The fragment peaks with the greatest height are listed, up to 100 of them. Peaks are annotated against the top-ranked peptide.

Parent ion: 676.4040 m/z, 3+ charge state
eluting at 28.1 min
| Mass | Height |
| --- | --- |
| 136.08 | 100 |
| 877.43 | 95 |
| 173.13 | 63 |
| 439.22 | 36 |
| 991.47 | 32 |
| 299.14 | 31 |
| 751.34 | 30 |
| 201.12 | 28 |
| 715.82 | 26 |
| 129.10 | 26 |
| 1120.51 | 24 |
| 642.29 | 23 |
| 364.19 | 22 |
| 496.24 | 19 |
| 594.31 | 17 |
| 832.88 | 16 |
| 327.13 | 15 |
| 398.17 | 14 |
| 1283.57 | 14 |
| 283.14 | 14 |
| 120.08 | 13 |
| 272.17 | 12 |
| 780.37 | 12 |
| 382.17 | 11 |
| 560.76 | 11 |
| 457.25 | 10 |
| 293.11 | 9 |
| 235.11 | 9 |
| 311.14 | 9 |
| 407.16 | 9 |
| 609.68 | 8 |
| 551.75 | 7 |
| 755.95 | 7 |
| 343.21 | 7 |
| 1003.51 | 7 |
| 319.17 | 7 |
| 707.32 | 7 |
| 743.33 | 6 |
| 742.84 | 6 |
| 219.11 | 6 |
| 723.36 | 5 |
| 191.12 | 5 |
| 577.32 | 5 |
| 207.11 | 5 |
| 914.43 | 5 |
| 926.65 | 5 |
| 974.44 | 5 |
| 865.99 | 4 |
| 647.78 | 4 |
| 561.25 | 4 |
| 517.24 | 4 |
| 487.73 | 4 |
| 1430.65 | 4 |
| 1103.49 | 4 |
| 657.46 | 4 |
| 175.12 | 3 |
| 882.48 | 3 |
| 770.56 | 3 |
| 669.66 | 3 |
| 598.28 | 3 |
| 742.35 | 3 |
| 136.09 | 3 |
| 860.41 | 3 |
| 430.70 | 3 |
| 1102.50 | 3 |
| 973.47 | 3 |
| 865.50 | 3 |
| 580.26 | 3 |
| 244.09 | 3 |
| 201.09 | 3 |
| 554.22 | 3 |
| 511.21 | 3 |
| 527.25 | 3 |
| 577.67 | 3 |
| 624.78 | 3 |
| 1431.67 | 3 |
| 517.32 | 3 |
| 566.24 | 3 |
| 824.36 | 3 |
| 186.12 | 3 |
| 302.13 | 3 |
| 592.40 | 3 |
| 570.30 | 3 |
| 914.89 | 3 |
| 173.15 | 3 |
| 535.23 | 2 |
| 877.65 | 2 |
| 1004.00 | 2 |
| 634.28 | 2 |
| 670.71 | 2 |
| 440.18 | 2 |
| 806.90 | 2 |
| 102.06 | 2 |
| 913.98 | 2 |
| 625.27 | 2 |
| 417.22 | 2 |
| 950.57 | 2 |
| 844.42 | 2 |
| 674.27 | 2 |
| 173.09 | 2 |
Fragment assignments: 129.10 y1-H2O, 120.08 Imm-F, 755.95 y14 2+, 926.65 y9, 657.46 y6, 770.56 y7, 973.47 b9, 517.32 b5, 592.40 y11 2+, 102.06 Imm-E, 844.42 b8
Ranking:
* KAFGLPDDEKGVLIGKVLK [90%]
Precursor error: +3.7 ppm | Bond coverage: 6 of 18 | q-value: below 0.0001 | Organism: Akkermansia muciniphila | Neutral mass: 2026.190 Da | Order not fixed by the main ion series: K1-L5, P6-D8, G11-V12, I14-K19
Looks chimeric with: SLYYAFYENPGEHNAPR [z=3] - 175.12 y1, 201.12 b2, 272.17 y2, 343.21 y3, 364.19 b3, 457.25 y4, 594.31 y5, 723.36 y6, 877.43 y8, 991.47 y9, 1120.51 y10, 1430.65 y12

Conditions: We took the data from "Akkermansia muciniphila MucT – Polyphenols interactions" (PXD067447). Organism(s): Akkermansia muciniphila ATCC BAA-835. Experimental condition: strain: MucT (ATCC BAA-835); material: cells; medium: basal medium; treatment: vehicle control; time: 21 h. enzyme=trypsin. Instrument: Orbitrap Exploris 480 (fragmentation by HCD).